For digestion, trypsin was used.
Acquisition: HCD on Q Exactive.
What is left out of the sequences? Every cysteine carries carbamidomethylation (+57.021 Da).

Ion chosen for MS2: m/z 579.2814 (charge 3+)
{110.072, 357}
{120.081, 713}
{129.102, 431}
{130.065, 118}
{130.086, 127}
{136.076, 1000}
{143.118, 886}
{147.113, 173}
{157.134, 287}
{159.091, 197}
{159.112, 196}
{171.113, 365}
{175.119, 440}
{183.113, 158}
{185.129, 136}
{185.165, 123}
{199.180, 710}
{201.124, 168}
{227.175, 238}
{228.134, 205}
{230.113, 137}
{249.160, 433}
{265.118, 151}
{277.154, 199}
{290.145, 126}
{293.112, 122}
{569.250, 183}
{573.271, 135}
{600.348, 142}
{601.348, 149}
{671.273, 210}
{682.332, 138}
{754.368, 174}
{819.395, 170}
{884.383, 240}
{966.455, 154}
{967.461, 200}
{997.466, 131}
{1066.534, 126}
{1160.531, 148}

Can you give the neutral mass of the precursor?
1734.822 Da, where the mass equals 3 times (m/z − 1.00728).

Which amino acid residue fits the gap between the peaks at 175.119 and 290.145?
Gap of 115.026 observed, consistent with residue mass 115.027 for aspartate (D).

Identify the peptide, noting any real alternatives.
- GLEYLYLNVHDEDR: secure, 99%

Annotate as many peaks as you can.
110.072 imm(H); 136.076 imm(Y); 143.118 a2; 171.113 b2; 175.119 y1; 290.145 y2; 573.271 parent-H2O^3+; 671.273 y5; 884.383 y7; 997.466 y8; 1160.531 y9
Another precursor seems to contribute: LLANQQVFHISCFR (3+, m/z 578.31): 227.175 b2; 569.250 y4; 682.332 y5; 819.395 y6; 966.455 y7